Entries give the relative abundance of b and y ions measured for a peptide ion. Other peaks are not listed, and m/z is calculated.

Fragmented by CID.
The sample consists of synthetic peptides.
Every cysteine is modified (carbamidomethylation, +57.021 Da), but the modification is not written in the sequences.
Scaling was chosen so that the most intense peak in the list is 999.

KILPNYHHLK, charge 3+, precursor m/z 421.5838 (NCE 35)
130.602 = 31 = y2^2
147.113 = 46 = y1
199.132 = 61 = y3^2
242.186 = 31 = b2
260.197 = 61 = y2
267.661 = 46 = y4^2
349.193 = 61 = y5^2
355.270 = 31 = b3
397.256 = 138 = y3
406.214 = 46 = y6^2
433.748 = 15 = b7^2
454.741 = 830 = y7^2
502.277 = 307 = b8^2
511.283 = 999 = y8^2
534.315 = 123 = y4
558.819 = 507 = b9^2
566.366 = 46 = b5
567.825 = 707 = y9^2
697.378 = 46 = y5
908.474 = 108 = y7

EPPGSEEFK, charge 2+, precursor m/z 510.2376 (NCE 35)
147.113 = 10 = y1
294.181 = 50 = y2
397.190 = 999 = y7^2
423.224 = 50 = y3
552.266 = 120 = y4
639.298 = 30 = y5
696.320 = 60 = y6
793.373 = 170 = y7

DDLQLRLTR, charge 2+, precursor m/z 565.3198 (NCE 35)
175.119 = 20 = y1
344.145 = 20 = b3
389.251 = 30 = y3
450.293 = 999 = y7^2
472.204 = 10 = b4
507.806 = 559 = y8^2
741.389 = 20 = b6
955.521 = 40 = b8

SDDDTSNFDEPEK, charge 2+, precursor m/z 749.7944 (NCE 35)
276.155 = 20 = y2
318.093 = 80 = b3
373.208 = 999 = y3
433.120 = 200 = b4
483.214 = 10 = y8^2
502.251 = 410 = y4
533.738 = 30 = y9^2
534.168 = 360 = b5
617.278 = 669 = y5
621.200 = 140 = b6
648.765 = 190 = y11^2
706.278 = 40 = y12^2
735.243 = 130 = b7
764.346 = 529 = y6
878.389 = 519 = y7
882.311 = 250 = b8
965.421 = 929 = y8
997.338 = 340 = b9
1066.469 = 450 = y9
1126.381 = 719 = b10
1181.496 = 180 = y10
1223.433 = 10 = b11
1296.523 = 150 = y11
1352.476 = 150 = b12

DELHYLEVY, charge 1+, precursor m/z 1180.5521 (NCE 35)
495.220 = 100 = b4
658.283 = 240 = b5
771.367 = 260 = b6
823.398 = 50 = y6
900.410 = 609 = b7
936.483 = 50 = y7
999.478 = 999 = b8
1065.525 = 10 = y8

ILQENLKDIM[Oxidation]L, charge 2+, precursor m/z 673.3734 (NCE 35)
227.175 = 70 = b2
279.137 = 390 = y2
355.234 = 130 = b3
392.221 = 50 = y3
477.766 = 30 = b8^2
484.277 = 80 = b4
507.248 = 50 = y4
534.308 = 90 = b9^2
560.289 = 529 = y9^2
598.320 = 240 = b5
607.826 = 999 = b10^2
616.831 = 310 = y10^2
635.343 = 300 = y5
711.404 = 280 = b6
748.427 = 120 = y6
839.499 = 60 = b7
862.470 = 190 = y7
954.525 = 110 = b8
991.513 = 250 = y8
1067.609 = 739 = b9
1119.571 = 170 = y9
1214.645 = 20 = b10
1232.656 = 20 = y10

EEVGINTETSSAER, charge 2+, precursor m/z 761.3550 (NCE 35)
259.092 = 41 = b2
304.162 = 27 = y2
358.161 = 82 = b3
375.199 = 14 = y3
415.182 = 27 = b4
440.704 = 41 = y8^2
462.231 = 82 = y4
497.725 = 14 = y9^2
528.266 = 150 = b5
549.263 = 123 = y5
554.267 = 14 = y10^2
582.778 = 41 = y11^2
632.312 = 315 = y12^2
642.309 = 55 = b6
650.310 = 219 = y6
696.834 = 205 = y13^2
743.357 = 999 = b7
779.353 = 123 = y7
872.400 = 68 = b8
880.401 = 192 = y8
994.444 = 657 = y9
1107.528 = 41 = y10
1147.511 = 55 = b11
1164.549 = 246 = y11
1218.548 = 14 = b12
1263.618 = 82 = y12
1347.591 = 27 = b13
1392.660 = 27 = y13

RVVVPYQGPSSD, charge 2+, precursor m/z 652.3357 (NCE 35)
256.177 = 20 = b2
355.245 = 40 = b3
405.162 = 50 = y4
454.314 = 999 = b4
462.183 = 180 = y5
498.785 = 10 = b9^2
542.301 = 20 = b10^2
551.366 = 20 = b5
585.817 = 180 = b11^2
590.242 = 100 = y6
714.430 = 140 = b6
753.305 = 20 = y7
842.488 = 280 = b7
850.358 = 999 = y8
899.510 = 90 = b8
949.426 = 30 = y9
1048.495 = 20 = y10
1083.595 = 30 = b10

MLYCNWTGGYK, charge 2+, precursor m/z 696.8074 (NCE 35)
245.132 = 100 = b2
310.176 = 30 = y2
367.198 = 40 = y3
408.195 = 110 = b3
424.219 = 170 = y4
493.213 = 20 = y8^2
525.267 = 200 = y5
568.226 = 60 = b4
574.745 = 999 = y9^2
631.287 = 140 = y10^2
682.269 = 40 = b5
711.346 = 130 = y6
825.389 = 320 = y7
868.348 = 40 = b6
969.396 = 50 = b7
985.420 = 460 = y8
1026.417 = 20 = b8
1083.439 = 10 = b9
1148.483 = 679 = y9
1246.502 = 50 = b10
1261.567 = 50 = y10

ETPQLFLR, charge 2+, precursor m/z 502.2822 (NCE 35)
175.119 = 90 = y1
231.098 = 30 = b2
288.203 = 360 = y2
387.237 = 999 = y6^2
435.271 = 330 = y3
548.355 = 130 = y4
569.293 = 10 = b5
676.414 = 10 = y5
773.467 = 150 = y6
829.445 = 10 = b7

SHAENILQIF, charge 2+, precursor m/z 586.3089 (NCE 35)
279.170 = 160 = y2
383.198 = 60 = b7^2
407.229 = 60 = y3
425.178 = 10 = b4
447.227 = 320 = b8^2
503.769 = 999 = b9^2
520.313 = 70 = y4
539.221 = 10 = b5
652.305 = 120 = b6
765.389 = 140 = b7
893.448 = 519 = b8
1006.532 = 60 = b9